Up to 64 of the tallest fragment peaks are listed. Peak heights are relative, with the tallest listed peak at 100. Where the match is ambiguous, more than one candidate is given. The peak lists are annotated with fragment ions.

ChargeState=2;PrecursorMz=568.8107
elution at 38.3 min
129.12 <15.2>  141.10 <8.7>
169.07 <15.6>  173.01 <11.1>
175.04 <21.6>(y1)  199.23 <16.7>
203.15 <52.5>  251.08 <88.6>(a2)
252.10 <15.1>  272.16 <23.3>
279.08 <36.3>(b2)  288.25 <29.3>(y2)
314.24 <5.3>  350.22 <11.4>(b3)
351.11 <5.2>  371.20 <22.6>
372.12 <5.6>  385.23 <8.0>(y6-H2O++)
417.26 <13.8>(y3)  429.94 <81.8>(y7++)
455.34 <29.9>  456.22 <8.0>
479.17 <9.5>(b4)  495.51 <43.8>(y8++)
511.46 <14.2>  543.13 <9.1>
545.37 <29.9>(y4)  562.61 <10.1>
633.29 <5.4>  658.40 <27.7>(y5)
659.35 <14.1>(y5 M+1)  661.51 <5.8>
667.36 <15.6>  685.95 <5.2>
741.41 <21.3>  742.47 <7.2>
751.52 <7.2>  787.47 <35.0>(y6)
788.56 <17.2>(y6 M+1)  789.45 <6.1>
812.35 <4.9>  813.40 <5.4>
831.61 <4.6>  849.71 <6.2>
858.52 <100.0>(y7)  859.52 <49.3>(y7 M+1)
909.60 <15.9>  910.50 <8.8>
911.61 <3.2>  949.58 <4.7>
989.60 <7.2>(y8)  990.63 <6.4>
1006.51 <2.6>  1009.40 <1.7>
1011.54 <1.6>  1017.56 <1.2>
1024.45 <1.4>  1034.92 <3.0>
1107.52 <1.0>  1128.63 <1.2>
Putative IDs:
1) FMAELKELR: 99%
Chemical formula: C51H85N13O14S
Calculated monoisotopic mass: 1135.6060 Da
Precursor error: +0.8 ppm
Share of listed intensity explained: 60%
Backbone bonds with an ion: 8 of 8
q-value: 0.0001
Protein's organism: Mus musculus
Measured neutral mass: 1135.607 Da
Residues the ladder does not order: none

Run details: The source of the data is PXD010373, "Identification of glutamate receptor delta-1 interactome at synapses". Organism of origin: Mus musculus. The sample: strain: Swiss; material: brain synaptic membrane fraction; time: postnatal day 15; extract: immunoprecipitation, on-bead tryptic digest. enzyme=trypsin. Instrument and fragmentation method: Orbitrap Fusion Lumos, HCD. Low-resolution MS/MS; allow 0.5 m/z on fragment masses.